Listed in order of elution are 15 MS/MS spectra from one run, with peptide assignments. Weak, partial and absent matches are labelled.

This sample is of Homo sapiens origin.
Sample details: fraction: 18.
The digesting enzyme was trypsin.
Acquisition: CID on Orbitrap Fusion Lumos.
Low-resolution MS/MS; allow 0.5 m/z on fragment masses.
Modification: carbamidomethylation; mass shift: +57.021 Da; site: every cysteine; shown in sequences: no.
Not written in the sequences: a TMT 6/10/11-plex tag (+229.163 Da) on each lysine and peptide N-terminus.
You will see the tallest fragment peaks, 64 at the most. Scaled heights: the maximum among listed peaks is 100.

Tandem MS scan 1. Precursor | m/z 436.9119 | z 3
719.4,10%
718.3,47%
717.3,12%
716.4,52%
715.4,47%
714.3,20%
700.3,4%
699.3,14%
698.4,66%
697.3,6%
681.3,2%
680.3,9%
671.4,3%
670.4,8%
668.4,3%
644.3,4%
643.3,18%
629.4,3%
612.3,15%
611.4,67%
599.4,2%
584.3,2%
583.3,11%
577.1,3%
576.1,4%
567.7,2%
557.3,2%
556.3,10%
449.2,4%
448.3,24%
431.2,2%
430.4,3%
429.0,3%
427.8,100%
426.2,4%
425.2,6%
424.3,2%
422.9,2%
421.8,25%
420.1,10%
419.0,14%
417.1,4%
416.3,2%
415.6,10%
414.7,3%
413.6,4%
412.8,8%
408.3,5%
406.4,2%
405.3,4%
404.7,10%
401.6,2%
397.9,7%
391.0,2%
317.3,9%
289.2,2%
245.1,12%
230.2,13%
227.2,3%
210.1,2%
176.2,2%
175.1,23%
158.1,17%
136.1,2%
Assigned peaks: no assignments
Ranking: no confident match

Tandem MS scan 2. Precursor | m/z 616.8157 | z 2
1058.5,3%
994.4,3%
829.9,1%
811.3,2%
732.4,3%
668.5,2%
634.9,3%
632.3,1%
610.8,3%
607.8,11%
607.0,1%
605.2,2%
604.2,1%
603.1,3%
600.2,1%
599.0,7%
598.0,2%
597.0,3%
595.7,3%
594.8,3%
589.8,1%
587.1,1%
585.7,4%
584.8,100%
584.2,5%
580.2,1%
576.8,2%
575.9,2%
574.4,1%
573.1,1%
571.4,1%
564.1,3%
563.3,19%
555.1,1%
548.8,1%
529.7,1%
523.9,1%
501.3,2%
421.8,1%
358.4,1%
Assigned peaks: no assignments
Ranking: no reliable match

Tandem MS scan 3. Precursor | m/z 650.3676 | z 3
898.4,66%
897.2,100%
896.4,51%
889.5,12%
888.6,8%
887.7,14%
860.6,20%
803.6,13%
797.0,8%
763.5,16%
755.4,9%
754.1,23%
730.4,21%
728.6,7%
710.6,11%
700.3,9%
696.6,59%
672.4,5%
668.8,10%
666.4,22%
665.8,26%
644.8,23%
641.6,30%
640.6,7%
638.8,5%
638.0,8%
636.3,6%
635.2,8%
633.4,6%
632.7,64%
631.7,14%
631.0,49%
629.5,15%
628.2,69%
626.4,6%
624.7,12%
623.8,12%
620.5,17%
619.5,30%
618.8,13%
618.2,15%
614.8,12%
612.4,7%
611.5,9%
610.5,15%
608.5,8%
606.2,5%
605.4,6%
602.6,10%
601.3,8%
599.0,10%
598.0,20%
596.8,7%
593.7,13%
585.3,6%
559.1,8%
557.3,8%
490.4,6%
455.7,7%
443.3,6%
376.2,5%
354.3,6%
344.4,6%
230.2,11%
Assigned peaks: no assignments
Ranking: no confident match

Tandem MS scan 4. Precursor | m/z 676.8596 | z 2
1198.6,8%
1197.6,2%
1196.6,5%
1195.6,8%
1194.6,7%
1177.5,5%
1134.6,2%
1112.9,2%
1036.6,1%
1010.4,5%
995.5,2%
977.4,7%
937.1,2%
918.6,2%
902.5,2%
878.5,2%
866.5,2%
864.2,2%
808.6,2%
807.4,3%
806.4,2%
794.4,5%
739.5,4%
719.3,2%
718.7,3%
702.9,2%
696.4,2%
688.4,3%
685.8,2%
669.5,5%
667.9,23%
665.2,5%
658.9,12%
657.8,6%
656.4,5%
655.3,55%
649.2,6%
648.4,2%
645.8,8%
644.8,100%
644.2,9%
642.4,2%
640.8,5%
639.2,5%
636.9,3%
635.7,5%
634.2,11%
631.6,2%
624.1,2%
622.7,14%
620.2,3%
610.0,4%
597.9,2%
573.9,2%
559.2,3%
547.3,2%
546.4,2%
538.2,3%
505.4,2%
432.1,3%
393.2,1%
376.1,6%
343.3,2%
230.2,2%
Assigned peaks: 376.1 (y1); 505.4 (y2); 634.2 (y3); 794.4 (y4); 559.2 (b3); 719.3 (b4); 977.4 (b6); 667.9 (precursor-H2O^2+)
Ranking:
1) SEICEEK 50%
2) TDICEEK 15%
Another sequence also explains some of the peaks.

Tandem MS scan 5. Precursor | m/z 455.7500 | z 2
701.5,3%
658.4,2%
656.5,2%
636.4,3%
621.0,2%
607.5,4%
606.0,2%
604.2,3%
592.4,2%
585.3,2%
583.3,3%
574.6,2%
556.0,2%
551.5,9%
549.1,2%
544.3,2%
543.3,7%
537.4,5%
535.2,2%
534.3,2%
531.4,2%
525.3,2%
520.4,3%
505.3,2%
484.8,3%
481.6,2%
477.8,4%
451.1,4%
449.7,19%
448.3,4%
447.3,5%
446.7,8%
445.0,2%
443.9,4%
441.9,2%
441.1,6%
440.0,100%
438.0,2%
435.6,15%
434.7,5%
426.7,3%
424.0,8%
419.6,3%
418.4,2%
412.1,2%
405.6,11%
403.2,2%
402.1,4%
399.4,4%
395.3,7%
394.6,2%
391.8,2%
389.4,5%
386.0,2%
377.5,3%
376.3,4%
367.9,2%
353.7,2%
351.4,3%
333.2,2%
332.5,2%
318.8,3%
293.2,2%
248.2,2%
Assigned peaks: no assignments
Ranking: unidentified

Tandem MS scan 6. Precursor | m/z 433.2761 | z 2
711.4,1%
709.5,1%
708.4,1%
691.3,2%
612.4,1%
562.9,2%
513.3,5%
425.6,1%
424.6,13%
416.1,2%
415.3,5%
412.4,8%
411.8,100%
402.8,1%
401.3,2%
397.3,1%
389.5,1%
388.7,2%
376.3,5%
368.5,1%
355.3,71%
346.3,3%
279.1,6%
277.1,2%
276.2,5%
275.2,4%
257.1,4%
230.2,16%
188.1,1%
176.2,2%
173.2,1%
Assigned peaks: no assignments
Ranking: no confident match

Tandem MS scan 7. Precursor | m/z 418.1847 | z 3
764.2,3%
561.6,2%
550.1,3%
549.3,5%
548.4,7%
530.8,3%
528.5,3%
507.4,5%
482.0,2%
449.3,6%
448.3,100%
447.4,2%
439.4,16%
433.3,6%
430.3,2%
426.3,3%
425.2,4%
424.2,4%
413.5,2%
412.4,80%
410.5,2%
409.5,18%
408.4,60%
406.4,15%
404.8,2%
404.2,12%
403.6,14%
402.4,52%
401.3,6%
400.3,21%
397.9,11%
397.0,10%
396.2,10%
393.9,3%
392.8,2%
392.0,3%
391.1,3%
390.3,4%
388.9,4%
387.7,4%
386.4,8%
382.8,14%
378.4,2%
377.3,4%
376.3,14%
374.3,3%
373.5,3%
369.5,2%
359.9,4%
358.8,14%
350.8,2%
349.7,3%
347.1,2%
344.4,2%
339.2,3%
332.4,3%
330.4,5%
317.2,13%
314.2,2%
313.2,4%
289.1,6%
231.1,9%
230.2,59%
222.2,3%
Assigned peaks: no assignments
Ranking: unknown

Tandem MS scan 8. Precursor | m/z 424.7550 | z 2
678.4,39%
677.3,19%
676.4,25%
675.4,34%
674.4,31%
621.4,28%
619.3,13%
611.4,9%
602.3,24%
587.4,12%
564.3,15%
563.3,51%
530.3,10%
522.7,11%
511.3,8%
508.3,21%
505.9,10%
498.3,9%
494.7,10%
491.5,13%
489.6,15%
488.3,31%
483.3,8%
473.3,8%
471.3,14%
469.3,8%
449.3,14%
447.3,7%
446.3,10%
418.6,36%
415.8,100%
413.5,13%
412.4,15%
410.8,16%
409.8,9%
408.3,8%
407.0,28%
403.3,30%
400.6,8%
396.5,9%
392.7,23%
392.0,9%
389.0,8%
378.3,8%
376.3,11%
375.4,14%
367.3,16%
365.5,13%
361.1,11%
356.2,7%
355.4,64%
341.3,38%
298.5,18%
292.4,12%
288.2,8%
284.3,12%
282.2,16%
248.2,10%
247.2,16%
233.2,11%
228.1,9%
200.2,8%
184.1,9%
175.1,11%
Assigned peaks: no assignments
Ranking: unassigned

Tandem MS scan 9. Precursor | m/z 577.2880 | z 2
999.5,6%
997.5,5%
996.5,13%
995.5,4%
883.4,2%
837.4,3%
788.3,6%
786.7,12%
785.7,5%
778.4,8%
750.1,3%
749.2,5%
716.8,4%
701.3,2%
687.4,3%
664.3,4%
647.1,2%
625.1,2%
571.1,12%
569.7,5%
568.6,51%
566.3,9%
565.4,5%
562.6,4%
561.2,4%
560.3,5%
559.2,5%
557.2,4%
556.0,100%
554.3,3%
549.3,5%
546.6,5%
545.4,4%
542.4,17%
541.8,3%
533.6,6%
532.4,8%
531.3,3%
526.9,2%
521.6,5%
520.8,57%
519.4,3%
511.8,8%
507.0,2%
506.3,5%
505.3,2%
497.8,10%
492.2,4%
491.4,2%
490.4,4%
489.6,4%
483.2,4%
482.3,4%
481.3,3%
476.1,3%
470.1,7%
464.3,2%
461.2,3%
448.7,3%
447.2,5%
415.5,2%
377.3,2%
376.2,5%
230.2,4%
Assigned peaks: no assignments
Ranking: no confident match

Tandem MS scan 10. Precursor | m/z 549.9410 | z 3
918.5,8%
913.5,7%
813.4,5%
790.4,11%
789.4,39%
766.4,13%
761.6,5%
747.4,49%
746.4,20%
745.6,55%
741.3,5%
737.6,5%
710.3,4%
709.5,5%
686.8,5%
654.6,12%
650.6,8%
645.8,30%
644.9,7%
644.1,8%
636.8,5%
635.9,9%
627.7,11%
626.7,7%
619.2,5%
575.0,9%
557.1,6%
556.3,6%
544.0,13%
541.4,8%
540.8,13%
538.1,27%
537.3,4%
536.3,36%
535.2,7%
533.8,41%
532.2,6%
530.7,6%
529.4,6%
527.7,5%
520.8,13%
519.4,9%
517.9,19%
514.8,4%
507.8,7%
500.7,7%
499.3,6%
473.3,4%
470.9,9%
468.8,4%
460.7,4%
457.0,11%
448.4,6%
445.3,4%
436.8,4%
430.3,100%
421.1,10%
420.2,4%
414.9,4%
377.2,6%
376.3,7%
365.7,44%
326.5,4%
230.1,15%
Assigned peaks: no assignments
Ranking: unassigned

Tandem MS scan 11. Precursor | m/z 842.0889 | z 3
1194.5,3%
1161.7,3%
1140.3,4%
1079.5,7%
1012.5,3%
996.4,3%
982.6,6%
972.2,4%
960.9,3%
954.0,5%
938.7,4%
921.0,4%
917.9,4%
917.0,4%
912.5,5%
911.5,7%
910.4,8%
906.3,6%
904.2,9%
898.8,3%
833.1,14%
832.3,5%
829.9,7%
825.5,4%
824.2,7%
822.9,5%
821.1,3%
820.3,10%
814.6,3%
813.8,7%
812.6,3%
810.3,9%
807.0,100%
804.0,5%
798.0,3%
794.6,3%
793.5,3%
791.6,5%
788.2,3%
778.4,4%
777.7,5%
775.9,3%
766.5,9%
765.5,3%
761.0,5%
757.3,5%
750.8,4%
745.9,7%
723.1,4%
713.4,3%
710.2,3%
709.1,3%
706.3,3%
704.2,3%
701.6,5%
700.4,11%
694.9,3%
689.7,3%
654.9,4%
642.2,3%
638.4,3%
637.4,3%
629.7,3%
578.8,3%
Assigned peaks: no assignments
Ranking: no confident match

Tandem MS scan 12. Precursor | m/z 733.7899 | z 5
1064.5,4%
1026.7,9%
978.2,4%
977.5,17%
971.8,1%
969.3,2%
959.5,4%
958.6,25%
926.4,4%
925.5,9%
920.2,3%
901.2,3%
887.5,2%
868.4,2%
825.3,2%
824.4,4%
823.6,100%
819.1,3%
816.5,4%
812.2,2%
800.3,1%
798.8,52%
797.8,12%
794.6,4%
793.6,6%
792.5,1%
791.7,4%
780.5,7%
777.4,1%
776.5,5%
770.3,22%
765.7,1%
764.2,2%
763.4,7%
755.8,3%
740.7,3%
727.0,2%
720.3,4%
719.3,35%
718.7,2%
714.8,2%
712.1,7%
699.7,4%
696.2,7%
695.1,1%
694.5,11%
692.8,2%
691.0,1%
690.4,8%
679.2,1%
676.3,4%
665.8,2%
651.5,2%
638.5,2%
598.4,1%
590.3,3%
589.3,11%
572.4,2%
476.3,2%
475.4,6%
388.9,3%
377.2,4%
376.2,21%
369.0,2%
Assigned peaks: no assignments
Ranking: none found

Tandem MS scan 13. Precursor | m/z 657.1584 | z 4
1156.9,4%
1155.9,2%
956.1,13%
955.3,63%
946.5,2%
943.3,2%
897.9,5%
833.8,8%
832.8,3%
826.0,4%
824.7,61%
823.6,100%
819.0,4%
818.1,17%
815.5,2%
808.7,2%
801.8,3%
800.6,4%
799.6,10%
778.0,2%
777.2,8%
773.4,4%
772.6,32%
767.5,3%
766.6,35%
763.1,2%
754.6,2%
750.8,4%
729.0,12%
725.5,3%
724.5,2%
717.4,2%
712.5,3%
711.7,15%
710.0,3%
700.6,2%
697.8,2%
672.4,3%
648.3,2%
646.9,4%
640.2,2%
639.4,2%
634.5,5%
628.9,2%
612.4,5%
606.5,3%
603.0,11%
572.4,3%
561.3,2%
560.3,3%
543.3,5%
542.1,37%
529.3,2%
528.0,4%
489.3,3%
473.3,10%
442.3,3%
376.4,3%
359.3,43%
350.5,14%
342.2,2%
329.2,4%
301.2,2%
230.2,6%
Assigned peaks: 717.4 (y4); 359.3 (y4^2+); 603.0 (y8^2+); 772.6 (y11^2+); 729.0 (y15^3+); 766.6 (y16^3+); 329.2 (b1); 442.3 (b2); 612.4 (b4); 725.5 (b5); 542.1 (b6^2+); 646.9 (b8^2+); 711.7 (b9^2+); 777.2 (b10^2+); 833.8 (b11^2+); 955.3 (b13^2+); 818.1 (b16^3+); 572.4 (y3-NH3); 815.5 (y5-NH3); 301.2 (a1)
Ranking:
1) VLGLIKPLEMLQDQGKR 98%
From protein: Mixed lineage kinase domain-like protein (MLKL, Q8NB16); Residues whose order the peaks leave open: G3-L4, P7-L8, Q12-D13, Q14-K16

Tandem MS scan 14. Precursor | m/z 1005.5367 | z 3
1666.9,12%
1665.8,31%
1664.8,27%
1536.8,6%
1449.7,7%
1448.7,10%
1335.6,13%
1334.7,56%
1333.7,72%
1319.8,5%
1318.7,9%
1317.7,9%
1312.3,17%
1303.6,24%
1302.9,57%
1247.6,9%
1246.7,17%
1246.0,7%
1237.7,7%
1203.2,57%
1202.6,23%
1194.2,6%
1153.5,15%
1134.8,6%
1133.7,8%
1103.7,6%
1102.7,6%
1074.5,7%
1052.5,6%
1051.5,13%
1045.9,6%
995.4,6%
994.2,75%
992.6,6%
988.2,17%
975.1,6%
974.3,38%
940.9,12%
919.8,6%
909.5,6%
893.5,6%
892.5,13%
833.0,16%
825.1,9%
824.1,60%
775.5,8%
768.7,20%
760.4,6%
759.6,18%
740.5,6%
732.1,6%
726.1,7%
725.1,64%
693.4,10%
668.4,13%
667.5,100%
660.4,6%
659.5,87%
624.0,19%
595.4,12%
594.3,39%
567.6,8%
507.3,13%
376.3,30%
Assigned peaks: 376.3 (y1); 1318.7 (y7); 1333.7 (b9); 667.5 (b9^2+); 1448.7 (b10); 725.1 (b10^2+); 940.9 (b14^2+); 1319.8 (y7 M+1); 1334.7 (b9 M+1); 1449.7 (b10 M+1)
Ranking:
1) LEFEETEEPDFTALCQKLK 45%

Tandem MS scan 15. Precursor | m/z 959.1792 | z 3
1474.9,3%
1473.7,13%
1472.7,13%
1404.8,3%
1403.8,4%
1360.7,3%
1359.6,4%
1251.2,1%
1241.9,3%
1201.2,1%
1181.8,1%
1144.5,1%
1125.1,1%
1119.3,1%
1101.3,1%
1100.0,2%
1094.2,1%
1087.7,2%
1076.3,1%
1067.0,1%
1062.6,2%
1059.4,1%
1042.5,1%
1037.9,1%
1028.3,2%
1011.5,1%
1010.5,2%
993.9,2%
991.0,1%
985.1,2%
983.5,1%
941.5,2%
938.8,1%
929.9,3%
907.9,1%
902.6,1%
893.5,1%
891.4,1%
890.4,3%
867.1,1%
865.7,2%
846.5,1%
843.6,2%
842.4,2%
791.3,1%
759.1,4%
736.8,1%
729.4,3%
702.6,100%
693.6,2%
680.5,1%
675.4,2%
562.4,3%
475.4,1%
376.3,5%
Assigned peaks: no assignments
Ranking: not identified